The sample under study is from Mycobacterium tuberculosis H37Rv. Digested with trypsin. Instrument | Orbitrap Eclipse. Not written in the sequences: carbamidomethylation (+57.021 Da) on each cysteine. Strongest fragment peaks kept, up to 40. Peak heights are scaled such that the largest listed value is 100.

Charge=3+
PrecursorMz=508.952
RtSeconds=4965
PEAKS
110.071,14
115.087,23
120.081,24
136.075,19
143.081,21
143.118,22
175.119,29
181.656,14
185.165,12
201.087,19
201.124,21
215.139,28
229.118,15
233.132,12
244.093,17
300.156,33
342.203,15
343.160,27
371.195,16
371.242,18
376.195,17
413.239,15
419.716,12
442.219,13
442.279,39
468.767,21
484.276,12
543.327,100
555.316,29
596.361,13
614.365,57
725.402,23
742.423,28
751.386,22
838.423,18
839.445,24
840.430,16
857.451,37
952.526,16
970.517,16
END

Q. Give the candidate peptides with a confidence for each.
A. AAAEVLIDQATARPV
Certainty: 99%

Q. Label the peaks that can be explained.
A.
115.09  a2
143.08  b2
201.09  int. AE
201.12  int. EV-28
215.14  y2
229.12  int. EV
244.09  int. DQ
300.16  int. AEV
342.20  int. EVL
343.16  b4
371.20  int. AAEV
371.24  y3
413.24  int. AEVL
442.28  y4
543.33  y5
555.32  b6
614.37  y6
725.40  y7-17
742.42  y7
839.45  y8-18
840.43  y8-17
857.45  y8
952.53  y9-18

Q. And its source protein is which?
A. Probable transcriptional regulatory protein (Probably TetR/AcrR-family) (Rv3173c, O53323), residues 186 to 200.

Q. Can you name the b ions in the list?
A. b2, b4 and b6.

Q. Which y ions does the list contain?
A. y2, y3, y4, y5, y6, y7 and y8.